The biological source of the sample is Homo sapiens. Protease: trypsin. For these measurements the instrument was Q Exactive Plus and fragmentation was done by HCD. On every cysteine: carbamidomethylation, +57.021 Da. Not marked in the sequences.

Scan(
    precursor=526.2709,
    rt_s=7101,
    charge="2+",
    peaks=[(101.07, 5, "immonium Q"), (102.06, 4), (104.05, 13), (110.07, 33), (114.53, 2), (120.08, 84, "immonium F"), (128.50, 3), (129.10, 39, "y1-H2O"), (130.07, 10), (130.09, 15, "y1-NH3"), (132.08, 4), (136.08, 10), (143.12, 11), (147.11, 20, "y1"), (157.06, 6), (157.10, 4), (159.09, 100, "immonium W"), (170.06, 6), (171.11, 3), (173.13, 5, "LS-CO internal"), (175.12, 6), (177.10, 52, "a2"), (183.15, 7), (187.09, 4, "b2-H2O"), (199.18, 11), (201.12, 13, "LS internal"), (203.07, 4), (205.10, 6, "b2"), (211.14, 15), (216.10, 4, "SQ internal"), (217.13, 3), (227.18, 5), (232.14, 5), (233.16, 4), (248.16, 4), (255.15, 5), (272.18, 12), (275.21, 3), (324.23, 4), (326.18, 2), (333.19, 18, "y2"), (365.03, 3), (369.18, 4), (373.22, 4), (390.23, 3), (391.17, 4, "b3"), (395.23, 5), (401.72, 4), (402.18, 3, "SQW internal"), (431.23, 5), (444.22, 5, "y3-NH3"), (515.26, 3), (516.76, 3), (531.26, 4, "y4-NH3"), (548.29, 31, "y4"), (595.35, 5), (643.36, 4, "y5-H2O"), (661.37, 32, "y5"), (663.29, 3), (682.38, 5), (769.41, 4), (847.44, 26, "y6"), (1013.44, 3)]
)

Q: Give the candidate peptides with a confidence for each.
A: GFWLSQWK (prob. 99%)

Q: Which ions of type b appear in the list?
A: b2 and b3.

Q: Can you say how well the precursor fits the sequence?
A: The expected m/z is 526.2716, making the error -1.4 ppm.

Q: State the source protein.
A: Enoyl-[acyl-carrier-protein] reductase, mitochondrial (MECR, Q9BV79), residues 309 to 316.